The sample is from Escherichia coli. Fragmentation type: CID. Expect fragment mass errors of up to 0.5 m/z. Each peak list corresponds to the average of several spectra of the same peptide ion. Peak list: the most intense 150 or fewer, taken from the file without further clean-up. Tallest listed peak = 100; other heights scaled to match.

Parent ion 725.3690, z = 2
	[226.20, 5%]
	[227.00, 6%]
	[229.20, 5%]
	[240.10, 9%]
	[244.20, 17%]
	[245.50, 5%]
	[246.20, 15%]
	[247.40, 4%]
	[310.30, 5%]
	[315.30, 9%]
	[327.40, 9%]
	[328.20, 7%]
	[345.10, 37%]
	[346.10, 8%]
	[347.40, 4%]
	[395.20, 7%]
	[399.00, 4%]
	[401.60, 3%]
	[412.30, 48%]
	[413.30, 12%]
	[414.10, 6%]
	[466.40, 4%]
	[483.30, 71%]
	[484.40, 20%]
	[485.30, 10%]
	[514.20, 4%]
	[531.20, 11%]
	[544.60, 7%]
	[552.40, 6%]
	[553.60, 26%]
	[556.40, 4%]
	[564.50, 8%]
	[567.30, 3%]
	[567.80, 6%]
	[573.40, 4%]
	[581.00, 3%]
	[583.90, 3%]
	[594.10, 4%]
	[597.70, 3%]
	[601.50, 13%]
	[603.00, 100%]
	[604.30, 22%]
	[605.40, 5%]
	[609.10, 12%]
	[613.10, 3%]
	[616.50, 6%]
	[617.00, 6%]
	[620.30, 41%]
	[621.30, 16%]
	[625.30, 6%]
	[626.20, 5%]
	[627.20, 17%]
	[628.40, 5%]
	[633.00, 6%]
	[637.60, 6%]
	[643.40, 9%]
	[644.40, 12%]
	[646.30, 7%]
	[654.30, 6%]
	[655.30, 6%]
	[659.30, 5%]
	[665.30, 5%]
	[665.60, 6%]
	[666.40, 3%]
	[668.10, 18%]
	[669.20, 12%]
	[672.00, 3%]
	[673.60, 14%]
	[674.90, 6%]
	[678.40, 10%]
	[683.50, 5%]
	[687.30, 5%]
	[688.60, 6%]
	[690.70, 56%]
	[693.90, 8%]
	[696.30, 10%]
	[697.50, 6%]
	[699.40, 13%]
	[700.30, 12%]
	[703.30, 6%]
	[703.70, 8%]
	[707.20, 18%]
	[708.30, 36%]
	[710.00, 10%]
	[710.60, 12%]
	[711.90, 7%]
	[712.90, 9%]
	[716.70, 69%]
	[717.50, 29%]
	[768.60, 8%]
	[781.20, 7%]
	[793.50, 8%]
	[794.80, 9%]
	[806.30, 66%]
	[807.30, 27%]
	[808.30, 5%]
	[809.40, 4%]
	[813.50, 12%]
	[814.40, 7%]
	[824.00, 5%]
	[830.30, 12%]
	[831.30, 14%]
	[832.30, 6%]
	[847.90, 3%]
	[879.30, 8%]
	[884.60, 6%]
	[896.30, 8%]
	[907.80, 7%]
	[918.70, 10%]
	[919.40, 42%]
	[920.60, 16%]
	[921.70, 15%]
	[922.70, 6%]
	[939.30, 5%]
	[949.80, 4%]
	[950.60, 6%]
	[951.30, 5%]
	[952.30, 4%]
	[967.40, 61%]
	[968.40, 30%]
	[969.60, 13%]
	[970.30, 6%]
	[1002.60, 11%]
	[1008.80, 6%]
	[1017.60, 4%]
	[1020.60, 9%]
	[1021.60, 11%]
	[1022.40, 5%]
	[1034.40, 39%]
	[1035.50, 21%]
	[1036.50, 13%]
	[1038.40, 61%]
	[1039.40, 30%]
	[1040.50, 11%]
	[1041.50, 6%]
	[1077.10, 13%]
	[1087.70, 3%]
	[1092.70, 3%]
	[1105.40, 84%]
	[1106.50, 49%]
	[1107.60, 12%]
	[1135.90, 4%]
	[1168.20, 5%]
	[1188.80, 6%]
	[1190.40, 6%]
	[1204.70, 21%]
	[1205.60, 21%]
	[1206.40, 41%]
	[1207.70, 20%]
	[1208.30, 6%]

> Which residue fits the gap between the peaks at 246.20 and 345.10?
With a residue mass of 99.07, valine (V) matches the gap of 98.90.

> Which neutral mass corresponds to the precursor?
Using (m/z − 1.00728) × 2, the mass is 1448.723 Da.

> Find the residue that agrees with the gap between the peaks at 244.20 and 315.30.
Difference 71.10, in line with alanine (A) (residue mass 71.04).

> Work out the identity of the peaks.
244.20 [y2] | 246.20 [b2] | 315.30 [y3] | 345.10 [b3] | 412.30 [y4] | 413.30 [y4 iso1] | 483.30 [y5] | 484.40 [y5 iso1] | 514.20 [b5-NH3] | 531.20 [b5] | 603.00 [y11^2] | 620.30 [y6] | 621.30 [y6 iso1] | 627.20 [b6-NH3] | 644.40 [b6] | 716.70 [p-H2O^2] | 806.30 [y7] | 807.30 [y7 iso1] | 830.30 [b7] | 919.40 [y8] | 920.60 [y8 iso1] | 967.40 [b8] | 968.40 [b8 iso1] | 1034.40 [y9] | 1035.50 [y9 iso1] | 1038.40 [b9] | 1039.40 [b9 iso1] | 1105.40 [y10] | 1106.50 [y10 iso1] | 1204.70 [y11] | 1206.40 [b11]

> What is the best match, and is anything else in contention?
NMVADLWHAPAPK
Confidence in the match: very high
Other possibilities: none close